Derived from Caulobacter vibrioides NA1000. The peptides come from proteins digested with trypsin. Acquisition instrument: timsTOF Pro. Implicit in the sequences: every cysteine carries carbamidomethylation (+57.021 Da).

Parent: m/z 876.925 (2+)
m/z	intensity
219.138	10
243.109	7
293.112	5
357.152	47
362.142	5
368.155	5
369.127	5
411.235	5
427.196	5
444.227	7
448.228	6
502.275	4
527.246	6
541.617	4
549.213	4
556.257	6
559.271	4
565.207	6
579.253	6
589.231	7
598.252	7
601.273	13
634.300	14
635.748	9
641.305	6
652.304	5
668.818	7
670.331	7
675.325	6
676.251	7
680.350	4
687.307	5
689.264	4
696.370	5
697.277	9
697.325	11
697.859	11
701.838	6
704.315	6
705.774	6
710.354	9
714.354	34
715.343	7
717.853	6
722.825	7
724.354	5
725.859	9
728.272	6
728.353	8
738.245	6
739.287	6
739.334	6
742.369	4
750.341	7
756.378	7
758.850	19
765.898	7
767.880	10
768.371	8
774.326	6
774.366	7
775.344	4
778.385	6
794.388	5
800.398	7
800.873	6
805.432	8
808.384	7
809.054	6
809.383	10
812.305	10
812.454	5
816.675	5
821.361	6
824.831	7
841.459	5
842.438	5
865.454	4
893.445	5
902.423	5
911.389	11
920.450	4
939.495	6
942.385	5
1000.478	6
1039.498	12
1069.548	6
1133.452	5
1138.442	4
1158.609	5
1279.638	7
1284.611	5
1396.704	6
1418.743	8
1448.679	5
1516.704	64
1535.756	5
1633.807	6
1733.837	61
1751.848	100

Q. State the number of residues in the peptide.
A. Length: 16 residues.

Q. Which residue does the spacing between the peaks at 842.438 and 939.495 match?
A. A residue mass of 97.053, that of proline (P), matches the observed gap of 97.057.

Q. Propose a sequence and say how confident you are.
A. NAGNPFLKPEESYSVT (confidence 99%)

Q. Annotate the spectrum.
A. y_2 at 219.14 | b_3 at 243.11 | b_4 at 357.15 | y_5 at 556.26 | b_6 at 601.27 | b_12-17^2 at 634.30 | b_7-17 at 697.33 | b_7 at 714.35 | b_13-18^2 at 715.34 | b_13^2 at 724.35 | b_14-18^2 at 758.85 | b_15-18^2 at 808.38 | b_8 at 842.44 | y_8 at 911.39 | b_9 at 939.50 | y_9 at 1039.50 | b_12 at 1284.61 | y_12 at 1396.70 | b_14-18 at 1516.70 | b_15 at 1633.81

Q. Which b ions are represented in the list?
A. b3, b4, b6, b7, b8, b9, b12, b13 and b15.

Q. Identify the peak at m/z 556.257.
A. m/z 556.257 is labelled y_5, which refers to the last 5 residues (SYSVT), charge 1+.

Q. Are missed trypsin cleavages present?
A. Missed sites: 0.

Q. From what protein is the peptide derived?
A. TonB-dependent outer membrane receptor ChvT (chvT, A0A0H3CCA6), residues 820 to 835.